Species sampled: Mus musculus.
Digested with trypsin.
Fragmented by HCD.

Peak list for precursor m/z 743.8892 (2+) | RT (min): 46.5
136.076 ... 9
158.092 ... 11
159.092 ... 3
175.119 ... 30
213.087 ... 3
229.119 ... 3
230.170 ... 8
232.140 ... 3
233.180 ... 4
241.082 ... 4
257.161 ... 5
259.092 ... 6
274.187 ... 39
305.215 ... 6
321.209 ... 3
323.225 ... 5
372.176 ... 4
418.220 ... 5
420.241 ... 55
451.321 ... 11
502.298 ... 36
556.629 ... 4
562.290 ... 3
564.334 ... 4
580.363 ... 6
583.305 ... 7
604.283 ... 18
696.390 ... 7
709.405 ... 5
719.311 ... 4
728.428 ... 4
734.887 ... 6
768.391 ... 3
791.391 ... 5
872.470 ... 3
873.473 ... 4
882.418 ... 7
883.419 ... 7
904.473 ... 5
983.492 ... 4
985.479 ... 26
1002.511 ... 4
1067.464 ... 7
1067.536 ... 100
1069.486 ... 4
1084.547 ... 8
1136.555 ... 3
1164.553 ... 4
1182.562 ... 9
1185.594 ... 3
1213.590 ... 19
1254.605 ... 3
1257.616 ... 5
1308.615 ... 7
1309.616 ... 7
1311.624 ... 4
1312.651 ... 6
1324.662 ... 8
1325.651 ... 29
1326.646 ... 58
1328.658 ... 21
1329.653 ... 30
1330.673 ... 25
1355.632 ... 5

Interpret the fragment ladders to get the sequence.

The 2+ precursor ion, m/z 743.8892, has neutral mass 1485.764 Da.

y series read C-terminus first; origin at water plus a proton (19.018):
y1 175.119: +156.101 = R
y2 274.187: +99.068 = V
y4 502.298: +228.111 = possibly D + L/I, or E + V, or M + P
y? 791.391: +289.093 = possibly C(+57.02) + E
y? 904.473: +113.082 = L/I
y? 1067.536: +163.063 = Y
Step from the last y ion to MH+: 419.24 = tentatively D, after taking off the terminal +304.21

b-ion series, N-terminus onward, starting at 1.007 (a proton):
b1 420.241: +419.234 = tentatively D, after taking off the terminal +304.21
b2 583.305: +163.064 = Y
b3 696.390: +113.085 = L/I
b? 985.479: +289.089 = possibly C(+57.02) + E
b? 1084.547: +99.068 = V
b? 1213.590: +129.043 = E
b? 1312.651: +99.061 = V
The whole peptide (MH+ - H2O) lies 156.11 above the last b ion, matching R

That gives [gap 419.234]YL[gap 289.089]VEVR; these steps do not settle the rest. Mass does not tell L from I, so L stands for either.

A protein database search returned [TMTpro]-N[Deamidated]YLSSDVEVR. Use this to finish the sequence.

419.234 = [TMTpro]-N[Deamidated] (calculated 419.234)
289.089 = SSD (calculated 289.091)
The whole peptide comes to 1485.764 Da, against 1485.764 measured.

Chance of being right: 0.99
Ion assignments: {"1067.536": "y9", "420.241": "b1", "274.187": "y2", "502.298": "y4", "175.119": "y1", "985.479": "b6", "1213.590": "b8", "158.092": "y1-NH3", "136.076": "immonium Y", "1084.547": "b7", "696.390": "b3", "583.305": "b2", "1312.651": "b9", "734.887": "prec-H2O^2", "305.215": "tag ion", "791.391": "y7", "904.473": "y8", "257.161": "y2-NH3", "229.119": "int. VE", "1185.594": "a8"}